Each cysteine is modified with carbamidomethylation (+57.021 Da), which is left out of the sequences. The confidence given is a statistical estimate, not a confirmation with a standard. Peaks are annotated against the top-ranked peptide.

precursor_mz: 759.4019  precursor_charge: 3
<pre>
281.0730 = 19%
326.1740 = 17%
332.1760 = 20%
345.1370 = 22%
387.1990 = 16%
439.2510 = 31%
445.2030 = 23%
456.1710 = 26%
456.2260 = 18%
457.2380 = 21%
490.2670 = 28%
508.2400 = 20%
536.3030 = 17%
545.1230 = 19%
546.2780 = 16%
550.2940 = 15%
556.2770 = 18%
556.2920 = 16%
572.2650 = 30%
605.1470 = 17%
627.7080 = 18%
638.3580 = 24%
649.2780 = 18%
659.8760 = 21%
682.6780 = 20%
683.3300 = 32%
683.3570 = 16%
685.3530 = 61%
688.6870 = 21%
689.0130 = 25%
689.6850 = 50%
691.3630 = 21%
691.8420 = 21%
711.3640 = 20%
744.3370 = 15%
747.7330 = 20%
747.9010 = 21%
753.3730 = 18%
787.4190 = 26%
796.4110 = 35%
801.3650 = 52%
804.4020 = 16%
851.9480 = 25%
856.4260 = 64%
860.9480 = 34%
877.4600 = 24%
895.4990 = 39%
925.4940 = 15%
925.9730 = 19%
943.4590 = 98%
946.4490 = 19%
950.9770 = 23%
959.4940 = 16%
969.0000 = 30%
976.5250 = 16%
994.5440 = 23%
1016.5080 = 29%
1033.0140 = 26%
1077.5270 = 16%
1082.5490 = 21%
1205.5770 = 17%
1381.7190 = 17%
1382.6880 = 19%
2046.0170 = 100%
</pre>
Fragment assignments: 326.1740 [int PEV] | 685.3530 [b6] | 688.6870 [y20+++] | 691.3630 [y14++] | 747.9010 [y15++] | 787.4190 [y16-H2O++] | 796.4110 [y16++] | 851.9480 [y17-H2O++] | 856.4260 [y9] | 860.9480 [y17++] | 895.4990 [b8] | 943.4590 [y10] | 959.4940 [y19-H2O++] | 1381.7190 [y14] | 2046.0170 [y20-H2O]
Call: IVQSQEPLPEVLSANTGAGTHK
Match confidence: good
PTMs: none
Theoretical neutral mass: 2275.1808 Da
Backbone bonds with an ion: 7 of 21
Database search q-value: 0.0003
Observed mass: 2275.184 Da
Order not fixed by the main ion series: I1-V2, Q3-Q5, P9-L12, A14-K22

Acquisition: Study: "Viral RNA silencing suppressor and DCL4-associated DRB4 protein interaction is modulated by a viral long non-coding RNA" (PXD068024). Sample species: Nicotiana benthamiana. Sample conditions: material: leaf; treatment: TurboID-EYFP-p14 (bait); extract: streptavidin enrichment of biotinylated proteins; dose: 200 µM biotin; time: 40 h post-infiltration plus 6 h biotin; method: timsTOF Pro 2, DDA. Digestion was done with trypsin.